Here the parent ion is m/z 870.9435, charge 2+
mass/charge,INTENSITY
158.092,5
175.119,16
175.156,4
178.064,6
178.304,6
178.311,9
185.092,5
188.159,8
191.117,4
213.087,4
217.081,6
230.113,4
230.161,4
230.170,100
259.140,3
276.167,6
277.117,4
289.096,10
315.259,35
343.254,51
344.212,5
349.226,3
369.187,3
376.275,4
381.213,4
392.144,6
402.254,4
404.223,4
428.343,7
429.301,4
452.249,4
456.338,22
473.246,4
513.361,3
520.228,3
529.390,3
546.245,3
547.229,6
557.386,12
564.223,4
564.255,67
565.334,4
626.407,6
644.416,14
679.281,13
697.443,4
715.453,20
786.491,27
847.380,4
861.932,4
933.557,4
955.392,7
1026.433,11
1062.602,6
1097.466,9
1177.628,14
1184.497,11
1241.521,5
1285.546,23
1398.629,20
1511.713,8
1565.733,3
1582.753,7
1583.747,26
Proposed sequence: [+229.1629]-LLTSAAFEDC[+57.0215]QTR
Confidence in the match: 0.99
Elemental formula: C71[13C]4H122N19[15N]O25S; Precursor mass error: +0.5 ppm; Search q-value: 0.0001; From protein: Mucin-2 (Muc2, Q80Z19); Order not shown by the fragments: none
Fragment ions:
158.092: y1-NH3
175.119: y1
230.113: int. QT
230.170: intact tag
259.140: y2-NH3
276.167: y2
277.117: int. FE
289.096: int. C[+57.0215]Q
315.259: a1
343.254: b1
392.144: int. FED
404.223: y3
428.343: a2
456.338: b2
529.390: a3
546.245: y4-H2O
547.229: y4-NH3
557.386: b3
564.255: y4
626.407: b4-H2O
644.416: b4
679.281: y5
697.443: b5-H2O
715.453: b5
786.491: b6
861.932: precursor-H2O++
933.557: b7
955.392: y7
1026.433: y8
1062.602: b8
1097.466: y9
1177.628: b9
1184.497: y10
1285.546: y11
1398.629: y12

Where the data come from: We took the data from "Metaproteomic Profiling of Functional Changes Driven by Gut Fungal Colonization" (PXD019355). The analysed material came from Mus musculus. Jejunal tissue lysed by bead-beating, trypsin digested, TMT 6-plex labelled, C18 nanoLC 120 min gradient, Orbitrap Fusion Lumos with MS2 and MS3 (SPS) acquisition. Enzyme used for proteolysis: trypsin. Mass spectrometer: Orbitrap Fusion Lumos. Fragmentation method: HCD.